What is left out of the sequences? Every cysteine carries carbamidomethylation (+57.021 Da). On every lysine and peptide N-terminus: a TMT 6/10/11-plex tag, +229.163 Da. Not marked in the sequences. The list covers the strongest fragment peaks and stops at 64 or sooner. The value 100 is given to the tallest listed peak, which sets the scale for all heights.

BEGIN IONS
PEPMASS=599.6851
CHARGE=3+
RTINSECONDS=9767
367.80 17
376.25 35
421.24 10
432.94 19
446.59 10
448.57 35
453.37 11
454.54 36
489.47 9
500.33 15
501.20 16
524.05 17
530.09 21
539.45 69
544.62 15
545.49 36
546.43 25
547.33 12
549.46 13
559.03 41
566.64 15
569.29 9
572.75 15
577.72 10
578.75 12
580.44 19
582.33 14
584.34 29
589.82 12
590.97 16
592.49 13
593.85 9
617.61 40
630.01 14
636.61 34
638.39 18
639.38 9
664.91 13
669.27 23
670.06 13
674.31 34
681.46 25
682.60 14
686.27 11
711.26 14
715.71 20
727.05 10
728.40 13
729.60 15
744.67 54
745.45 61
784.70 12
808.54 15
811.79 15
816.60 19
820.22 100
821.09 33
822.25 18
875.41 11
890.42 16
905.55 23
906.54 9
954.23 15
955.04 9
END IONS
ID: DRPFFPGLVKY (0.99)
Mods: only the fixed ones; Error: -3.1 ppm; Explained intensity: 25%; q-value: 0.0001; Precursor neutral mass: 1796.033 Da; Order not fixed by the main ion series: P3-F4, P6-G7, K10-Y11
Marked peaks:
y(4)(2+) 376.25
y(6)(2+) 453.37
b(2) 501.20
b(7)(2+) 524.05
y(2) 539.45
b(8)(2+) or b(3)-18 580.44
precursor-18(3+) 593.85
b(9)(2+) 630.01
y(3) 638.39
y(3) 13C 639.38
y(10)(2+) 727.05
b(4)-17 728.40
b(4) 745.45
y(5) or b(10)(2+) 808.54
y(6) 905.55
y(6) 13C 906.54

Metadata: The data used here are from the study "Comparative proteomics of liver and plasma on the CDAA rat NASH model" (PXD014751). Species: Rattus norvegicus. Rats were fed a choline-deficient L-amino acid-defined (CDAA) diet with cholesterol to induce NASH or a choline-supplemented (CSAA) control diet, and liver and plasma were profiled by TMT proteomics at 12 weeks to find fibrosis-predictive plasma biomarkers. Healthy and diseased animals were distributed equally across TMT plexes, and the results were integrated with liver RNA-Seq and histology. Sample details: strain: Han Wistar (RjHan:WI); time: 12 weeks on diet; diet: CDAA and CSAA animals mixed in one TMT plex. Protein cleavage by trypsin. Peptides were fragmented with CID and the spectra were recorded on Orbitrap Fusion Lumos. Fragment m/z values are accurate only to about 0.5.